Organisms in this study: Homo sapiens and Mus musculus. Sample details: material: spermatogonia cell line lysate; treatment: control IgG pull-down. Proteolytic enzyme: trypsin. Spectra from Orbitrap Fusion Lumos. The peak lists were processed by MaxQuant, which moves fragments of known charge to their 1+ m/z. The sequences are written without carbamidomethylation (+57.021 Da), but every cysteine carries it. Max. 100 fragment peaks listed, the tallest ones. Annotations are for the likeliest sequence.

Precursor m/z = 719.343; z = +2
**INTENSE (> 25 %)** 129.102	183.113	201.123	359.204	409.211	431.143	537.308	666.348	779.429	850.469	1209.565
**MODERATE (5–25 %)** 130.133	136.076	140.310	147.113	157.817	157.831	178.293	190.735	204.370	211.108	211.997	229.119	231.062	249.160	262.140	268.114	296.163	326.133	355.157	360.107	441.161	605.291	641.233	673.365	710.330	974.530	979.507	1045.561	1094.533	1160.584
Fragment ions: y1-H2O+ (129.102), y1+ (147.113), a2+ (201.123), b2-H2O+ (211.108), b2+ (229.119), int(DD) (231.062), y2+ (262.140), b3-H2O+ (326.133), int(DDE) (360.107), y3+ (409.211), int(DDEA) (431.143), b4-H2O+ (441.161), y4+ (537.308), y10++ (605.291), b6-H2O+ (641.233), y5+ (666.348), precursor-H2O++ (710.330), y6+ (779.429), y7+ (850.469), y8+ (979.507), y9+ (1094.533), y10+ (1209.565)
Suggested sequence: EVDDEALEKFDK
Est. probability: 0.99
Modified residues: none
Chemical formula: C62H96N14O25
Calculated monoisotopic mass: 1436.6671 Da
Share of listed intensity explained: 65%
From protein: Beta-lactoglobulin (LGB, P02754)
Observed mass: 1436.671 Da
Termini: one end was not made by the enzyme
Residues whose order the peaks leave open: E1-V2